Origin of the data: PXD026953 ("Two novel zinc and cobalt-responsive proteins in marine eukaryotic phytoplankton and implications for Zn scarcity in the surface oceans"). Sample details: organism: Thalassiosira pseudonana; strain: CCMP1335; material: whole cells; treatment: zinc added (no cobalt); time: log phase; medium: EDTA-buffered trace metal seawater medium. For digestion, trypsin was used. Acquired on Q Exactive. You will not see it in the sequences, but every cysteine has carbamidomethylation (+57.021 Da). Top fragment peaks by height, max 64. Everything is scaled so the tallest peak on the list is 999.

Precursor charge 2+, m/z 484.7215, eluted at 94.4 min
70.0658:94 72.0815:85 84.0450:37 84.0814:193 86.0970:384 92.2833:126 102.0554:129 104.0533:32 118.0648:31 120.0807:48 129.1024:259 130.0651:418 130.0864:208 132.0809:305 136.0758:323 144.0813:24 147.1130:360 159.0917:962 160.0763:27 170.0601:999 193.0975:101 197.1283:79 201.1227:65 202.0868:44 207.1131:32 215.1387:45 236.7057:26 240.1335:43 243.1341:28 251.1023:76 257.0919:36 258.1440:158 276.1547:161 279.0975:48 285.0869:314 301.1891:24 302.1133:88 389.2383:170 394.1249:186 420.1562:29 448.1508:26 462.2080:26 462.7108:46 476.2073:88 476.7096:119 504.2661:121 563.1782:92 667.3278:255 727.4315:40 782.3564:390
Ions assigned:
y1: 147.11
y2: 276.15
y3: 389.24
y4: 504.27
y5: 667.33
y6: 782.36
b2: 302.11
y1-H2O: 129.10
y1-NH3: 130.09
y2-H2O: 258.14
prec-NH3^2: 476.21
internal-LE-CO: 215.14
internal-LE: 243.13
internal-DY-CO: 251.10
internal-DY: 279.10
internal-DYD: 394.12
imm. E-H2O: 84.05
imm. K-NH3: 84.08
imm. L/I: 86.10
imm. E: 102.06
imm. Y: 136.08
imm. W: 159.09
Possible sequences:
* WDYDLEK	99%
Mods: none
Formula: C45H61N9O15
Calculated mass: 967.4287 Da
Matched intensity: 58%
Cleavages seen: 6 of 6
Order taken from the database: none